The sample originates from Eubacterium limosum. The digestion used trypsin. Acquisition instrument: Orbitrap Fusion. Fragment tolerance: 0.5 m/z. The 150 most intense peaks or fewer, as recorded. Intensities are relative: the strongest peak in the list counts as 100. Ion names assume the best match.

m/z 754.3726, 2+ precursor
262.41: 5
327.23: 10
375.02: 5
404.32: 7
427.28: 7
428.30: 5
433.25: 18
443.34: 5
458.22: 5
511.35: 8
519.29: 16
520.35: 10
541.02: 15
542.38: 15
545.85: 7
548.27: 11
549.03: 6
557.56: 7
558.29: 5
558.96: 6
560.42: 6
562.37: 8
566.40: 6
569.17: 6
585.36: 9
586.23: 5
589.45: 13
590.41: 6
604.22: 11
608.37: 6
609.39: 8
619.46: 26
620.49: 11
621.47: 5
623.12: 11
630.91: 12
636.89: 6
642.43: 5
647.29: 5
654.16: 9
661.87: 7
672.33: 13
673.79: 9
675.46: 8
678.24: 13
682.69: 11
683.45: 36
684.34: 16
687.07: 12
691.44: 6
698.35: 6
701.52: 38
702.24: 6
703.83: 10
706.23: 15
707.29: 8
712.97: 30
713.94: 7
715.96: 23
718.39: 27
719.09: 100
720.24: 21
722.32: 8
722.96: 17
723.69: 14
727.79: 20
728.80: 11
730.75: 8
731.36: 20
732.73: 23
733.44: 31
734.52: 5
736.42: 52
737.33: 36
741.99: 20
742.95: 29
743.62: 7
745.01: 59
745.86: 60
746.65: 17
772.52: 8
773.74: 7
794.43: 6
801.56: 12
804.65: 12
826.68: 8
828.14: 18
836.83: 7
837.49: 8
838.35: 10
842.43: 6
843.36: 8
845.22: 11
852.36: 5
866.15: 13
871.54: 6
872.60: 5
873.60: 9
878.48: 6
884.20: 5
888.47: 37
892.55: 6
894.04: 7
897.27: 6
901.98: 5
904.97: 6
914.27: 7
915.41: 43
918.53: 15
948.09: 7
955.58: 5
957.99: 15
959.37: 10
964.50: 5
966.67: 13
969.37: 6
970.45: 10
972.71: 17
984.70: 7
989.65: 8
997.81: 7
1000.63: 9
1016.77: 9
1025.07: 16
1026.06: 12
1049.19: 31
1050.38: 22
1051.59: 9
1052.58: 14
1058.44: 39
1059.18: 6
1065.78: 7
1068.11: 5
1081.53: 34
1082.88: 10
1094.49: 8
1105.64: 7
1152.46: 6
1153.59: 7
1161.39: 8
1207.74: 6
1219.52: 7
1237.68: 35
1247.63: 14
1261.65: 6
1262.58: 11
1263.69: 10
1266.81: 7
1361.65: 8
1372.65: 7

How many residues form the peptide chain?
Length: 14 residues.

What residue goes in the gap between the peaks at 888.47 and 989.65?
Gap: 101.18 | Match: threonine (T) | Residue mass: 101.05

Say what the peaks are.
404.32: y3, 427.28: b5, 519.29: y4, 562.37: a6, 683.45: y12²⁺, 719.09: y13²⁺, 733.44: y6, 734.52: y6+i, 745.86: precursor-H2O²⁺, 871.54: b9-NH3, 888.47: b9, 918.53: y8, 989.65: b10, 1081.53: y9, 1361.65: b13

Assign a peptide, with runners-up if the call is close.
1) AAVNAYNALTDEQK - near certain, 99%

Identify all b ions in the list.
b5, b9, b10 and b13.